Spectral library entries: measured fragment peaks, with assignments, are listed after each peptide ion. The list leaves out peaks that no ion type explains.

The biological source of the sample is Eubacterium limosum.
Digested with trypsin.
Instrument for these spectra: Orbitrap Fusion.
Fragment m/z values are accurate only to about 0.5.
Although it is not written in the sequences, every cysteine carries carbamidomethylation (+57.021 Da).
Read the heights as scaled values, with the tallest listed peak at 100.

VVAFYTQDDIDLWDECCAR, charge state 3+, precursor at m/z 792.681
406.25[19] y3+
417.20[10] b4+
498.79[41] y7++
555.35[13] y8++
566.22[26] y4+
567.12[10] y4+ M+1
580.27[18] b5+
612.89[15] y9++
634.52[13] b11++
690.95[41] b12++
695.24[29] y5+
696.44[11] y5+ M+1
784.47[33] y12++
810.28[100] y6+
811.23[28] y6+ M+1
905.89[15] b15++
980.40[16] y15++
996.35[51] y7+
997.39[15] y7+ M+1
1065.92[9] b17++
1089.45[20] y17++
1101.68[21] b18++
1152.42[14] b10+
1224.38[8] y9+
1267.49[44] b11+
1268.52[23] b11+ M+1
1380.63[77] b12+
1381.59[44] b12+ M+1
1566.74[12] b13+
1567.61[14] y12+
Probability: 99%

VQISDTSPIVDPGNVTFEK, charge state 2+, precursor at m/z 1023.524
524.32[11] y4+
623.30[5] y5+
644.39[9] b6+
713.49[13] b7-H2O+
731.47[24] b7+
732.43[7] b7+ M+1
737.44[5] y6+
891.46[94] y8+
892.51[43] y8+ M+1
910.30[19] y17++
941.62[10] b9+
1006.55[100] y9+
1007.54[44] y9+ M+1
1014.88[10] p-H2O++
1040.63[36] b10+
1041.53[18] b10+ M+1
1105.58[22] y10+
1106.70[10] y10+ M+1
1137.64[4] b11-H2O+
1155.68[51] b11+
1156.59[29] b11+ M+1
1218.75[4] y11+
1315.76[100] y12+
1316.78[80] y12+ M+1
1402.77[38] y13+
1403.78[20] y13+ M+1
1423.75[4] b14+
1503.83[14] y14+
1505.93[4] b15-NH3+
1522.89[11] b15+
1523.84[6] b15+ M+1
1705.79[9] y16+
1770.99[4] b17+
Probability: 99%

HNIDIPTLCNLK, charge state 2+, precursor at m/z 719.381
252.03[17] b2+
347.14[11] b3-H2O+
365.14[11] b3+
374.29[4] y3+
462.22[3] b4-H2O+
463.19[4] b4-NH3+
480.21[34] b4+
481.23[5] b4+ M+1
534.30[7] y4+
535.48[2] y4+ M+1
565.38[9] a5+
575.24[4] b5-H2O+
576.32[5] b5-NH3+
593.26[52] b5+
594.23[14] b5+ M+1
650.90[2] y11++
710.73[43] p-H2O++
845.40[100] y7+
846.45[40] y7+ M+1
904.52[7] b8+
905.44[2] b8+ M+1
958.49[36] y8+
959.51[12] y8+ M+1
1064.47[4] b9+
1073.49[45] y9+
1074.47[17] y9+ M+1
1186.57[49] y10+
1187.59[18] y10+ M+1
1291.71[7] b11+
1292.79[2] b11+ M+1
1300.69[17] y11+
1301.74[7] y11+ M+1
Probability: 99%